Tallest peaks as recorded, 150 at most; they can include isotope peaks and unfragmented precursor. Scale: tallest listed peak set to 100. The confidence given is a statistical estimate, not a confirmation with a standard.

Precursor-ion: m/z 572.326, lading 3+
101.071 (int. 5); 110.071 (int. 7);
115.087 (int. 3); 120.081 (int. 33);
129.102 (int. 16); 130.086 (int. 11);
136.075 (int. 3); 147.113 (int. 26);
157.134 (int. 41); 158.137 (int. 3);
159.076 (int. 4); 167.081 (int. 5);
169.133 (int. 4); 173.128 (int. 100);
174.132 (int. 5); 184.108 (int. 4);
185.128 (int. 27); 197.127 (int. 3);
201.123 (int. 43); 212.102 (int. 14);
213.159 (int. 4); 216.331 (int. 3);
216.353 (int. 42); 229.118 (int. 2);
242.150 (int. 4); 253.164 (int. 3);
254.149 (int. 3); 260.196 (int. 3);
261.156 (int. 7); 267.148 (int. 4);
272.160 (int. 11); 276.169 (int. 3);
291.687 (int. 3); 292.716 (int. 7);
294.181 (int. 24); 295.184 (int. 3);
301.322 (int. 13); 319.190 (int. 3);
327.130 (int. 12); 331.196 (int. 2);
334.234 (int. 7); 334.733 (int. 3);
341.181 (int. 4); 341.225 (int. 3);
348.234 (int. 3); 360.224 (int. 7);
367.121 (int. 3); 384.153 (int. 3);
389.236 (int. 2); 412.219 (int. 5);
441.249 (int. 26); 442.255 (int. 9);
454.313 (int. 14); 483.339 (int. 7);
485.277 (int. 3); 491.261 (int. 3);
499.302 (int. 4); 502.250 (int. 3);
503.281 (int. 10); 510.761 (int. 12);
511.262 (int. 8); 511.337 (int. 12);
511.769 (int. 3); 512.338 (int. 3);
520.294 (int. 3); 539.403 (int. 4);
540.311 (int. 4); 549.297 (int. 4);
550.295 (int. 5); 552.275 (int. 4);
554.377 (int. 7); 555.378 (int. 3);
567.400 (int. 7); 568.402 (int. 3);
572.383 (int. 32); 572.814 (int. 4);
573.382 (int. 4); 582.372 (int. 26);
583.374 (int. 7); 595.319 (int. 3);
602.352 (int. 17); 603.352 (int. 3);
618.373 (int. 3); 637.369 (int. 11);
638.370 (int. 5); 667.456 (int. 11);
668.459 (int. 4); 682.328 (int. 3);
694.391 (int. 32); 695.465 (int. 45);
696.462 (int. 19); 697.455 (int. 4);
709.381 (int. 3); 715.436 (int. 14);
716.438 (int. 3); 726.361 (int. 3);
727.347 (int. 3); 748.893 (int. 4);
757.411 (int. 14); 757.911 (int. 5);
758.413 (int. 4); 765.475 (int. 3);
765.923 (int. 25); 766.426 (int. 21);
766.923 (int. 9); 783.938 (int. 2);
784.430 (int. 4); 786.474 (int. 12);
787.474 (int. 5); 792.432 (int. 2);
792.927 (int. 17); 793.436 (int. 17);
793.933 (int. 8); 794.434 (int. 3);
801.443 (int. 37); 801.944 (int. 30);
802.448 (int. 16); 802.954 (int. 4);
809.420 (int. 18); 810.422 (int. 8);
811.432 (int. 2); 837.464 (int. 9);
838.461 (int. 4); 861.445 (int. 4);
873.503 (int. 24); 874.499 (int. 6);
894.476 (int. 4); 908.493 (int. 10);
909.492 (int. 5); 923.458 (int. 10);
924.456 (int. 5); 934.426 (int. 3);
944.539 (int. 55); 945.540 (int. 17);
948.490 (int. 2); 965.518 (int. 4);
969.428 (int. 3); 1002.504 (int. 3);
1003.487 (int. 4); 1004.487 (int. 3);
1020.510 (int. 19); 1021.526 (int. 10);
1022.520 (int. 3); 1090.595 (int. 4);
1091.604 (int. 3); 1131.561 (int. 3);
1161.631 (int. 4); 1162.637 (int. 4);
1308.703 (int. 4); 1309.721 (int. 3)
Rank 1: IALRIQPNDGPVFFK - 99%
Elemental formula: C81H127N21O20; Calculated mass: 1713.9566 Da; Share of listed intensity explained: 47%; Cleavages seen: 14 of 14; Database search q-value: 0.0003; Protein match: CB1 cannabinoid receptor-interacting protein 1 (Cnrip1, Q5M8N0); Residues: 12-26; Protein's organism: Mus musculus; Cleavage: one end was not made by the enzyme
Peak identities: immonium Q 101.07 | immonium F 120.08 | y(1)-H2O 129.10 | y(1)-NH3 130.09 | y(1) 147.11 | a(2) 157.13 | a(2) isotope 158.14 | int. PV-CO 169.13 | int. PN-CO 184.11 | b(2) 185.13 | int. PV 197.13 | int. PN 212.10 | int. IQ 242.15 | int. GPV 254.15 | y(2)-H2O 276.17 | y(2) 294.18 | y(2) isotope 295.18 | y(5)++ 319.19 | int. PND 327.13 | b(6)++ 348.23 | int. PNDG 384.15 | y(3) 441.25 | y(3) isotope 442.26 | b(4) 454.31 | int. PVFF 491.26 | y(9)-NH3++ 502.25 | y(9)++ 510.76 | y(9)++ isotope 511.26 | int. LRIQ 511.34 | int. LRIQ isotope 512.34 | a(5) 539.40 | y(4) 540.31 | b(5) 567.40 | b(5) isotope 568.40 | y(5) 637.37 | y(5) isotope 638.37 | y(6) 694.39 | y(12)++ 709.38 | y(13)-NH3++ 757.41 | y(13)-NH3++ isotope 757.91 | y(13)-NH3++ 2nd isotope 758.41 | y(13)++ 765.92 | y(13)++ isotope 766.43 | y(13)++ 2nd isotope 766.92 | y(14)-H2O++ 792.43 | y(14)-NH3++ 792.93 | y(14)-NH3++ isotope 793.44 | y(14)-NH3++ 2nd isotope 793.93 | y(14)-NH3++ 3rd isotope 794.43 | y(14)++ 801.44 | y(14)++ isotope 801.94 | y(14)++ 2nd isotope 802.45 | y(14)++ 3rd isotope 802.95 | y(7) 809.42 | y(7) isotope 810.42 | y(7) 2nd isotope 811.43 | y(8) 923.46 | y(8) isotope 924.46 | y(9)-H2O 1002.50 | y(9)-NH3 1003.49 | y(9)-NH3 isotope 1004.49 | y(9) 1020.51

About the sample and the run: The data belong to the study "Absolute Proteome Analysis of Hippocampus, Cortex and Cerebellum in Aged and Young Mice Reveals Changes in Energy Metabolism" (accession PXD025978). Sample from Mus musculus. Sample conditions: strain: C57BL/10J; extract: SDS lysate, MED FASP LysC and trypsin digest. Protein digestion was performed with trypsin. Precursors were fragmented using HCD; instrument: Q Exactive HF.